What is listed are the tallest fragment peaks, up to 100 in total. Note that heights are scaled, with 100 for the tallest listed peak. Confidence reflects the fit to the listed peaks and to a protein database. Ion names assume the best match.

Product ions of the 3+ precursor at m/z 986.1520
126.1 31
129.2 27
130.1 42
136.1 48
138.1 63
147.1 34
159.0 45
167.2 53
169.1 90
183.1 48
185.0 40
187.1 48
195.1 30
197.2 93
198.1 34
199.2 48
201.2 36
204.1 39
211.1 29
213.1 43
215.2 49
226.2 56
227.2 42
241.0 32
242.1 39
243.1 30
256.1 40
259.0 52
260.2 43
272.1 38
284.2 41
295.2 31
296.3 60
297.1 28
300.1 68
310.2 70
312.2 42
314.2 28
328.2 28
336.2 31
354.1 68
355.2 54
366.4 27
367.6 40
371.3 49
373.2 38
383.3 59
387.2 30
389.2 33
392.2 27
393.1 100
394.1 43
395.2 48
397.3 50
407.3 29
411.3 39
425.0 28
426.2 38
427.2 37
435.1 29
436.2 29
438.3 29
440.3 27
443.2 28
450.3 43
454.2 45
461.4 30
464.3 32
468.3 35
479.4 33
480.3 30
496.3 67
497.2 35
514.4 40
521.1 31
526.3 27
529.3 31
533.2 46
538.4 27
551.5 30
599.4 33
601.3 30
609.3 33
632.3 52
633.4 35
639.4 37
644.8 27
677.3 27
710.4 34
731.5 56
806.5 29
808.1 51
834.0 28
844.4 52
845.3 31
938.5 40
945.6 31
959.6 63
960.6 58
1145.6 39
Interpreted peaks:
y1 +K: 147.1
y3 +EL: 389.2
y5 +NE: 632.3
y6 +V: 731.5
y6++: 366.4
y7 +L: 844.4
y8 +D: 959.6
y10 +SV: 1145.6
y14++: 834.0
b2 +AD: 187.1
b3 +L: 300.1
b4 +P: 397.3
b5 +V: 496.3
b6 +I: 609.3
b9 +TID: 938.5
y1-H2O: 129.2
a2: 159.0
a3: 272.1
b7 or b14++: 710.4
y7 13C: 845.3
Proposed sequence: ADLPVITIDPASPQS(ph)PESVDLVNEELK (65%); or ADLPVITIDPAS(ph)PQSPESVDLVNEELK (30%)
Protein's organism: Mus musculus; Neutral mass: 2955.434 Da

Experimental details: Species of origin: Mus musculus. The instrument was Orbitrap Fusion Lumos. The fragment scans are low resolution (about ±0.5 m/z).